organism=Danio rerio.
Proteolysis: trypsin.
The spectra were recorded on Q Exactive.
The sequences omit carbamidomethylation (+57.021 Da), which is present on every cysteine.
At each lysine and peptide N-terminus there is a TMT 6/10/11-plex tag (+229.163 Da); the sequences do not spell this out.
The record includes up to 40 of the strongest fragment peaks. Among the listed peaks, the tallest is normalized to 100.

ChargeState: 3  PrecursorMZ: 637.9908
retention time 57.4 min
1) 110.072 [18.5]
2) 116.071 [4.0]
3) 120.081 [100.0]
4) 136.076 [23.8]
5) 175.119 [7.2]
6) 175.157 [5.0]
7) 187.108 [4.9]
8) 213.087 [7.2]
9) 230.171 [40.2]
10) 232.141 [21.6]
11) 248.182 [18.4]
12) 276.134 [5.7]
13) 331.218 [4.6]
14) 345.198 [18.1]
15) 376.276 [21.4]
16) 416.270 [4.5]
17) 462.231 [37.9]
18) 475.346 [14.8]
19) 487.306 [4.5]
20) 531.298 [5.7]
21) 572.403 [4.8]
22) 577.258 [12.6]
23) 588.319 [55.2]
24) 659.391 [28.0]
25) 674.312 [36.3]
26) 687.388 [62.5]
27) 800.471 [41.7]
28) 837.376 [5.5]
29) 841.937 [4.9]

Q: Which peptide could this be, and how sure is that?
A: DVSGVLFQYPDTEGR (0.99)

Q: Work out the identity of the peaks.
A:
  120.081 imm(F)
  687.388 b5
  588.319 b4
  800.471 b6
  230.171 whole tag
  462.231 y4
  674.312 y6
  659.391 a5
  136.076 imm(Y)
  232.141 y2
  345.198 b1
  577.258 y5
  213.087 int(PD)
  175.119 y1
  531.298 b3
  276.134 int(FQ)
  837.376 y7
  187.108 int(VS)
  416.270 a2

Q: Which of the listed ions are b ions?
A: b1, b3, b4, b5 and b6.

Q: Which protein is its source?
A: Glycine dehydrogenase (Decarboxylating), mitochondrial isoform X1 (gldc, A0AC58JHF1), residues 265 to 279.

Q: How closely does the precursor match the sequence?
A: theoretical_mz=637.9932; error=-3.7 ppm.